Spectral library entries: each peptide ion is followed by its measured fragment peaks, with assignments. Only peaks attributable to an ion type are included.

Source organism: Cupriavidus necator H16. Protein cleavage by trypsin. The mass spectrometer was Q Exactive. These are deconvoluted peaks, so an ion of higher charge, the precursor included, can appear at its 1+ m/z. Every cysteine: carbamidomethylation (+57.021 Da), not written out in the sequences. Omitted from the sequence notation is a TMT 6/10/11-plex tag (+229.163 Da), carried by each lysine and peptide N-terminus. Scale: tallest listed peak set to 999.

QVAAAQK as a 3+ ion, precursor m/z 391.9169
m/z:528.336 relInt:999 ann:b3
m/z:376.277 relInt:963 ann:y1
m/z:457.298 relInt:893 ann:b2
m/z:358.230 relInt:857 ann:b1
m/z:230.171 relInt:773 ann:whole tag
m/z:599.373 relInt:569 ann:b4
m/z:504.336 relInt:442 ann:y2
m/z:487.309 relInt:402 ann:y2-NH3
m/z:575.372 relInt:206 ann:y3
m/z:244.158 relInt:167 ann:y2-NH3²⁺
m/z:429.303 relInt:149 ann:a2
m/z:330.235 relInt:138 ann:a1
m/z:101.072 relInt:109 ann:immonium Q
m/z:646.409 relInt:105 ann:y4
m/z:115.087 relInt:83 ann:int AA-CO
m/z:670.409 relInt:70 ann:b5
m/z:143.082 relInt:65 ann:int AA
m/z:500.341 relInt:65 ann:a3
m/z:571.377 relInt:63 ann:a4
m/z:558.346 relInt:49 ann:y3-NH3
Est. probability: 99%

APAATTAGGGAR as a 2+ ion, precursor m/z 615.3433
m/z:1229.684 relInt:999 ann:prec
m/z:230.171 relInt:470 ann:whole tag
m/z:929.482 relInt:468 ann:y11
m/z:301.209 relInt:323 ann:b1
m/z:273.214 relInt:290 ann:a1
m/z:175.120 relInt:135 ann:y1
m/z:761.391 relInt:59 ann:y9
m/z:158.093 relInt:52 ann:y1-NH3
m/z:240.135 relInt:48 ann:int PAA
m/z:724.423 relInt:47 ann:b6-H2O
m/z:169.098 relInt:45 ann:int PA
m/z:832.428 relInt:42 ann:y10
m/z:690.354 relInt:42 ann:y8
m/z:141.103 relInt:40 ann:int PA-CO
m/z:469.300 relInt:40 ann:b3
m/z:400.196 relInt:33 ann:y5-NH3
m/z:742.431 relInt:30 ann:b6
m/z:540.335 relInt:28 ann:b4
m/z:488.260 relInt:28 ann:y6
m/z:112.088 relInt:27 ann:immonium R-NH3
m/z:795.461 relInt:27 ann:b7-H2O
m/z:589.308 relInt:26 ann:y7
m/z:912.456 relInt:24 ann:y11-NH3
m/z:417.223 relInt:24 ann:y5
m/z:286.153 relInt:22 ann:y3-NH3
m/z:641.385 relInt:20 ann:b5
Est. probability: 99%